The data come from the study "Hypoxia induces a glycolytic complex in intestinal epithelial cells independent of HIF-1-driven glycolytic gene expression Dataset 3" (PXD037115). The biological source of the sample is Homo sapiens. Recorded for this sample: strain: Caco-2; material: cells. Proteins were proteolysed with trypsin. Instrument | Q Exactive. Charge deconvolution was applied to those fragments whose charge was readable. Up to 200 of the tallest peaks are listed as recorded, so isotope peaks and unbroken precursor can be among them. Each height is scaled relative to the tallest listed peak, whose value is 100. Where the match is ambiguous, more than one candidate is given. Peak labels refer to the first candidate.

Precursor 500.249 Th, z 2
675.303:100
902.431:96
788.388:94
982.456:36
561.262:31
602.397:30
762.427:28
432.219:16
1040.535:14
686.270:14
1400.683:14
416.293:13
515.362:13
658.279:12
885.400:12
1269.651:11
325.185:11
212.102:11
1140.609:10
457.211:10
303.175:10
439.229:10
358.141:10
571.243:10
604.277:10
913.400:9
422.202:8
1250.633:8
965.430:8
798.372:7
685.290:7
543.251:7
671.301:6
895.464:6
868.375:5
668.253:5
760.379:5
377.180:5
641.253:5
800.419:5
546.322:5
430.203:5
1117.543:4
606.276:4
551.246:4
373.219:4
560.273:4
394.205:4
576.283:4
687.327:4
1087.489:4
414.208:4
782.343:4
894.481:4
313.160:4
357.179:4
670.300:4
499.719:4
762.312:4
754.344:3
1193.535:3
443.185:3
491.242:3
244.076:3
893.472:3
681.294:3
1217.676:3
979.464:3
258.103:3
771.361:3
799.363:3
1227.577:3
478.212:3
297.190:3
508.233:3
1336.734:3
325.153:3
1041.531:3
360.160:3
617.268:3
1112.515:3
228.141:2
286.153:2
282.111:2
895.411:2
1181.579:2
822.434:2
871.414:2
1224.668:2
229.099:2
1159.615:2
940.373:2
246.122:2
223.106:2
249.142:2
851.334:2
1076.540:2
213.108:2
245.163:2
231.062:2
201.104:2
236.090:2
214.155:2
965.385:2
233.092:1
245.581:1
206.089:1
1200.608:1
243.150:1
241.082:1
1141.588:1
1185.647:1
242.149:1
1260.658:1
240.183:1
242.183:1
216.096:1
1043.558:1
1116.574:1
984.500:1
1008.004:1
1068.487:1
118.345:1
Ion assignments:
303.175,y2 +QR
432.219,y3 +E
561.262,y4 +E
675.303,y5 +N
788.388,y6 +L
902.431,y7 +N
212.102,b2 +PN
325.185,b3 +L
439.229,b4 +N
286.153,y2-NH3
414.208,y3-H2O
543.251,y4-H2O
658.279,y5-NH3
771.361,y6-NH3
885.400,y7-NH3
422.202,b4-NH3
551.246,b5-NH3
297.190,a3
491.242,p-H2O^2
213.108,b2 13C
Best match: PNLNEEQR
Conf.: high, 99%
Molecular formula: C40H66N14O16
Bonds covered: 6 of 7
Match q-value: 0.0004
Source protein: Immunoglobulin G-binding protein A (spa, P38507)
Organism: Staphylococcus aureus
Order taken from the database: Q7-R8